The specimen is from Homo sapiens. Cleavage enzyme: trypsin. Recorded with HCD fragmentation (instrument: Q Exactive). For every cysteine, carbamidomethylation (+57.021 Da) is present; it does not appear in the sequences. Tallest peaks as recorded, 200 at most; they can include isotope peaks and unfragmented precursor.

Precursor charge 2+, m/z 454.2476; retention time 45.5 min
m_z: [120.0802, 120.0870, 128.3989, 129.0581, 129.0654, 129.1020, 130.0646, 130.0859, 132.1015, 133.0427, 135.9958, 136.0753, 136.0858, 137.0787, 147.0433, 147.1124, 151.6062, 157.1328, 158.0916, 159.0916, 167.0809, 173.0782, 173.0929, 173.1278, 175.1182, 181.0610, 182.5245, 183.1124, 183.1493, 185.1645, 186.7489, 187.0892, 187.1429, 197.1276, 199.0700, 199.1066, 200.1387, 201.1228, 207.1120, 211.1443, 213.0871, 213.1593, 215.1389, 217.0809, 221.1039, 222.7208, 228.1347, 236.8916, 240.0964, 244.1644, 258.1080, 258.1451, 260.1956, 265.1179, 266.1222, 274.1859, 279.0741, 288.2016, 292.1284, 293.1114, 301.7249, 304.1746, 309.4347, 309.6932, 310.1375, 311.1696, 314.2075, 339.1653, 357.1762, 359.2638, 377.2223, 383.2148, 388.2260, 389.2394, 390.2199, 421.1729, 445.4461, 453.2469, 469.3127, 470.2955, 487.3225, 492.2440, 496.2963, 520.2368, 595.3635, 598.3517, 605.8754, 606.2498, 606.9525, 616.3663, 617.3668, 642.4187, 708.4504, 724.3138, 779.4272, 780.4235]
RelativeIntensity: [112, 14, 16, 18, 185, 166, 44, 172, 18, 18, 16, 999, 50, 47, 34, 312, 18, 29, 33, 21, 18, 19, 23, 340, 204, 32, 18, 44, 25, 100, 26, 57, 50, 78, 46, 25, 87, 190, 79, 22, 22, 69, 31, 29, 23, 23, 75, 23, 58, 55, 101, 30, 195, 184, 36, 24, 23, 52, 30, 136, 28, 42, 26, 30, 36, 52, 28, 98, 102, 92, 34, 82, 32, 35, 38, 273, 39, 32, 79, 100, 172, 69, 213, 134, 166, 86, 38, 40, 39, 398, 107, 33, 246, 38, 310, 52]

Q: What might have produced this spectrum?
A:
1. GAYEQVIK: almost certain, 99%

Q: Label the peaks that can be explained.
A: 147.1124 [y1], 260.1956 [y2], 359.2638 [y3], 487.3225 [y4], 244.1644 [y4 2+], 616.3663 [y5], 779.4272 [y6], 390.2199 [y6 2+], 129.0654 [b2], 292.1284 [b3], 421.1729 [b4], 129.1020 [y1-H2O], 130.0859 [y1-NH3], 469.3127 [y4-H2O], 470.2955 [y4-NH3], 598.3517 [y5-H2O], 185.1645 [VI-CO internal], 200.1387 [QV-CO internal], 213.1593 [VI internal], 228.1347 [QV internal], 240.0964 [EQ-H2O internal], 258.1080 [EQ internal], 265.1179 [YE-CO internal], 293.1114 [YE internal], 339.1653 [EQV-H2O internal], 357.1762 [EQV internal], 520.2368 [YEQV internal], 136.0753 [immonium Y], 137.0787 [immonium Y iso1], 266.1222 [YE-CO internal iso1], 617.3668 [y5 iso1], 780.4235 [y6 iso1]
Probably co-isolated: TVLVIAHR (2+), giving 175.1182 [y1], 201.1228 [b2], 314.2075 [b3], 383.2148 [y3], 496.2963 [y4], 595.3635 [y5], 708.4504 [y6]